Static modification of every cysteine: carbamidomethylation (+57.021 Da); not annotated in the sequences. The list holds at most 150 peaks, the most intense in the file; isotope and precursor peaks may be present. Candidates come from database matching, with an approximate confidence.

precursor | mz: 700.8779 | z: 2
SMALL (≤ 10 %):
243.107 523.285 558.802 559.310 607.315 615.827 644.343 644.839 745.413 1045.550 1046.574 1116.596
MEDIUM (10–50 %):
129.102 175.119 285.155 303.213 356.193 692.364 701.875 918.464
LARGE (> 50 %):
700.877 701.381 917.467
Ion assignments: none made
Likeliest peptide: not identified
Precursor neutral mass: 1399.741 Da

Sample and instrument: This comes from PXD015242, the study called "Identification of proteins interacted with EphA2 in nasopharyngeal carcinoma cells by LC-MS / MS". The specimen is from Homo sapiens. The sample: strain: 5-8F nasopharyngeal carcinoma cell line; material: cell lysate; health: nasopharyngeal carcinoma; extract: anti-EphA2 co-immunoprecipitate, SDS-PAGE in-gel tryptic digest. Digested with trypsin. Peptides were fragmented with HCD and the spectra were recorded on Q Exactive.